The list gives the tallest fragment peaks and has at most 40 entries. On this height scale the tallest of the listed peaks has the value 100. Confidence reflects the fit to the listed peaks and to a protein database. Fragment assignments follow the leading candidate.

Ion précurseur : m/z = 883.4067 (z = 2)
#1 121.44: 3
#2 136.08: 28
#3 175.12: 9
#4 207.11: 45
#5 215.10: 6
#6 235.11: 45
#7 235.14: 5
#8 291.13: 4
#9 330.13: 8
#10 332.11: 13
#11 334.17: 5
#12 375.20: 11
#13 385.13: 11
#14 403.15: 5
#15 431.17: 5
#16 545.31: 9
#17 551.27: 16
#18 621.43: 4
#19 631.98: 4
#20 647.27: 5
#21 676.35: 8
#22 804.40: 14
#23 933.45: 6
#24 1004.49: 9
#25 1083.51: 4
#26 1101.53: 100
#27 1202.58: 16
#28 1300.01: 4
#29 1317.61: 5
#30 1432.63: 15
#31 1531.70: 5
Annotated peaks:
- immonium Y, 136.08
- y1, 175.12
- a2, 207.11
- VD internal, 215.10
- b2, 235.11
- VDD internal, 330.13
- DDT internal, 332.11
- b3, 334.17
- y3, 375.20
- y4, 545.31
- y9++, 551.27
- b6-H2O, 647.27
- y5, 676.35
- y6, 804.40
- y7, 933.45
- y8, 1004.49
- y9-H2O, 1083.51
- y9, 1101.53
- y10, 1202.58
- y11, 1317.61
- y12, 1432.63
- y13, 1531.70
Candidates, best first: {"AYVDDTPAEQMK(+42.01)AER": 0.99}
Monoisotopic mass: 1764.7989 Da | Precursor error: -0.0 ppm | Intensity explained: 89% | Cleavages seen: 12 of 14 | From protein: Bifunctional glutamate/proline--tRNA ligase (Eprs1, Q8CGC7) | Measured neutral mass: 1764.799 Da | Stretches of unproven order: A1-Y2, A13-E14

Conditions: Sample origin: Mus musculus. The sample: strain: 3T3-L1; material: differentiating adipocyte cells; extract: acetyl-lysine peptide immunoaffinity enrichment. The proteins were cleaved with trypsin. Spectra were acquired on Q Exactive HF.